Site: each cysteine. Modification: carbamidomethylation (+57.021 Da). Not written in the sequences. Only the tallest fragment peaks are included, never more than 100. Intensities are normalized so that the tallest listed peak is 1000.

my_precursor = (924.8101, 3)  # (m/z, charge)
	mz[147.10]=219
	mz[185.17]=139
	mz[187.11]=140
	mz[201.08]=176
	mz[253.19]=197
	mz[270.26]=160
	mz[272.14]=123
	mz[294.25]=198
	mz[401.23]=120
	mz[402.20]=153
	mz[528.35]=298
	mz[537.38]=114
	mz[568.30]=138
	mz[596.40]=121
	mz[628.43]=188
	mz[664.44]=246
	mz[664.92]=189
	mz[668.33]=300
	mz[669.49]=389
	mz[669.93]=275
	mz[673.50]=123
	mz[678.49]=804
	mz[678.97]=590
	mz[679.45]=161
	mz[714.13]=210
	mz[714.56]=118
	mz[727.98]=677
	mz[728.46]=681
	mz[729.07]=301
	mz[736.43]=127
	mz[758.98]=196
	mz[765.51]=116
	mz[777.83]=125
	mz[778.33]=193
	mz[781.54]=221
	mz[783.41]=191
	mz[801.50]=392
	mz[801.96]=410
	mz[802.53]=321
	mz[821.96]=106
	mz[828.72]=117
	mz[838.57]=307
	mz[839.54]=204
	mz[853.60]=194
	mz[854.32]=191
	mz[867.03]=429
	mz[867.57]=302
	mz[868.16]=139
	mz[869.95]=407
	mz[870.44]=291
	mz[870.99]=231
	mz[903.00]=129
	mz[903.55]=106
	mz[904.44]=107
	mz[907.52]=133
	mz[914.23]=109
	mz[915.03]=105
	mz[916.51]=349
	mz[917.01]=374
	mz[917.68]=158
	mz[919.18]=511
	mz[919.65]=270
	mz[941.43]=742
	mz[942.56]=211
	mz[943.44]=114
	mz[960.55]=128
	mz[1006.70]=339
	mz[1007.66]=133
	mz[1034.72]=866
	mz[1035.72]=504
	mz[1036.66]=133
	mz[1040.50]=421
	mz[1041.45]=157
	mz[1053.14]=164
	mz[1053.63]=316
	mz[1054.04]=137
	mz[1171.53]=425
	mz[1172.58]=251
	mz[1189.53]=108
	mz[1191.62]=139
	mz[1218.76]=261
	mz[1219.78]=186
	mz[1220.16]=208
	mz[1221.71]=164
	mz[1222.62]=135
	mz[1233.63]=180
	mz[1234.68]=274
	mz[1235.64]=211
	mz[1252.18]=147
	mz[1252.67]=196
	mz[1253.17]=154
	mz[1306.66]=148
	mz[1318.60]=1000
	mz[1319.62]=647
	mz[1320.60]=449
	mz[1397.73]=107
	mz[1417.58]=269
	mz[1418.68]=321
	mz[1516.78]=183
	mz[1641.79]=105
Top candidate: LRPVTTIGPVPSHVFMVSADMSDSTK (prob. 99%)
Mods: none; Calculated mass: 2771.3986 Da; Explained intensity: 51%; Cleavages seen: 17 of 25; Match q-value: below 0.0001; Protein: Phosphonate ABC transporter, periplasmic phosphonate-binding protein (Nmar_0875, A9A1D6); Location: 275-300; Observed mass: 2771.408 Da; Order not shown by the fragments: L1-R2, P3-I7, S22-T25
Annotated peaks: y12 = 1318.60; b10 = 1034.72; b13^2 = 678.49; y9 = 941.43; b14^2 = 727.98; y12 isotope = 1319.62; prec-H2O^3 = 919.18; b10 isotope = 1035.72; b16^2 = 867.03; y11 = 1171.53; y10 = 1040.50; y16^2 = 869.95; b15^2 = 801.50; b13-H2O^2 = 669.49; b17^2 = 917.01; a10 = 1006.70; b8 = 838.57; y6 = 668.33; y17^2 = 919.65; y13 = 1417.58; b12 = 1218.76; y11 isotope = 1172.58; b7 = 781.54; y1 = 147.10; y9 isotope = 942.56; b8 isotope = 839.54; b2-NH3 = 253.19; y8 = 854.32; y7 = 783.41; b20^2 or y20^2 = 1053.14; b2 = 270.26; y10 isotope = 1041.45; y24^2 = 1252.18; b17-H2O^2 or a9 = 907.52; y14^2 = 777.83; y5 = 537.38; y15 = 1641.79

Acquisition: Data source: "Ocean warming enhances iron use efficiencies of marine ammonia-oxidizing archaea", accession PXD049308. Sample source (organism): Nitrosopumilus maritimus SCM1. The digesting enzyme was trypsin. The spectra were recorded on Orbitrap Fusion. Fragments were measured at unit resolution, so match them within 0.5 m/z.